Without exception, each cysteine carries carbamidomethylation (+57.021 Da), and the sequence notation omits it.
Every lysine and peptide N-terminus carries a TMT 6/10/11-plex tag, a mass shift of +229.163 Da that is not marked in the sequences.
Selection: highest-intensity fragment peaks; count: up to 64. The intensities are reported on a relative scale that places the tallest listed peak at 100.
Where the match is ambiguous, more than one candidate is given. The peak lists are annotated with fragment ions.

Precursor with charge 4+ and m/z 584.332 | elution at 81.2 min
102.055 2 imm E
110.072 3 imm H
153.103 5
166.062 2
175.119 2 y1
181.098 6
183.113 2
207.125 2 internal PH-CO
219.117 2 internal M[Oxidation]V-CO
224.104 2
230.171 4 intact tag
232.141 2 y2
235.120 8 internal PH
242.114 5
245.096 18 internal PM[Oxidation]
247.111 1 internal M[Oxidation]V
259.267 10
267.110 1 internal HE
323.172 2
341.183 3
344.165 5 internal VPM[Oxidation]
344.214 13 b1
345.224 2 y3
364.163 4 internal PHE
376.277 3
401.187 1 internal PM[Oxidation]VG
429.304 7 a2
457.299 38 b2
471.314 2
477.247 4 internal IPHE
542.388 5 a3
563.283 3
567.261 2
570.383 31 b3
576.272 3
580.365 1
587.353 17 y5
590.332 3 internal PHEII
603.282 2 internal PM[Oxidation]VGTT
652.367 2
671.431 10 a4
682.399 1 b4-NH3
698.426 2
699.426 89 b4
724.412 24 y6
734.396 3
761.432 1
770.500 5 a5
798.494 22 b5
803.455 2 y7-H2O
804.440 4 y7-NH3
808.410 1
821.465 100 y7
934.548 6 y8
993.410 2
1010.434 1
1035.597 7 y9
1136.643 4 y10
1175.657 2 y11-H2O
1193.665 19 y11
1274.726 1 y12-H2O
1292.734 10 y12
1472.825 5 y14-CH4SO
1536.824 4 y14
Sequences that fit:
- NLIEVPM[Oxidation]VGTTIPHEIIGR, confident, 99%
Modified residues: oxidation on M7 | Share of listed intensity explained: 89% | Backbone bonds with an ion: 16 of 18 | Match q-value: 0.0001

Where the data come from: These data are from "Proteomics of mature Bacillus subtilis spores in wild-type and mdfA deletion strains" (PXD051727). This sample is of Bacillus subtilis PY79 origin. The sample: strain: PY79; material: mature spores; extract: high pH reversed-phase peptide fraction; fraction: 5. Protease used: trypsin. Spectra from Orbitrap Fusion.